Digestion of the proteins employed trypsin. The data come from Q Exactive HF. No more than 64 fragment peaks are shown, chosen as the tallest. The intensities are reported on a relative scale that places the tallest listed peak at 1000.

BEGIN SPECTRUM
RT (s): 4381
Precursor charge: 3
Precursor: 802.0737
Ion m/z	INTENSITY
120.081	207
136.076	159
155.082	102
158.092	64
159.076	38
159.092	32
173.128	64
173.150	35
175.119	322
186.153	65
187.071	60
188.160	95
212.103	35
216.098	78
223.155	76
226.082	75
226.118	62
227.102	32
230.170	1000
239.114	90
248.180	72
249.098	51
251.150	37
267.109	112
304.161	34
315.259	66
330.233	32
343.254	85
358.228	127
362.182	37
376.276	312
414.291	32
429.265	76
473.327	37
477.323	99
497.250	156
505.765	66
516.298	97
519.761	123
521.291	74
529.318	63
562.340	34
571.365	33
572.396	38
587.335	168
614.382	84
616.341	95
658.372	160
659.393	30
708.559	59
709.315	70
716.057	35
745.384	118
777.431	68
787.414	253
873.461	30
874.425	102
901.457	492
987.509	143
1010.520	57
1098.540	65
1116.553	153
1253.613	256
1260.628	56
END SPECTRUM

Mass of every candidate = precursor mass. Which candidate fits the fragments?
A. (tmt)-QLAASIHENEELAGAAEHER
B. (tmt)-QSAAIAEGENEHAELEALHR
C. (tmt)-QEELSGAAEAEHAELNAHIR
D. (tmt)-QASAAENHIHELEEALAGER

D: (tmt)-QASAAENHIHELEEALAGER. Ion matches (b and y): 3 for A, 4 for B, 4 for C and 16 for D.

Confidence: confident, 99%
Ions assigned:
- whole tag, 230.170
- b7, 901.457
- y1, 175.119
- y11, 1253.613
- b6, 787.414
- b4, 587.335
- b5, 658.372
- y10, 1116.553
- y9, 987.509
- b1, 358.228
- b8(2+), 519.761
- y7, 745.384
- internal-HE, 267.109
- y8, 874.425
- b3, 516.298
- y6, 616.341
- internal-HE-CO, 239.114
- internal-HI-CO, 223.155
- b2, 429.265
- y10-H2O, 1098.540
- y1-NH3, 158.092
- internal-GE, 187.071
- internal-HE-H2O, 249.098
- internal-AS, 159.076
- internal-HI, 251.150
- y2, 304.161
- a1, 330.233
- a7, 873.461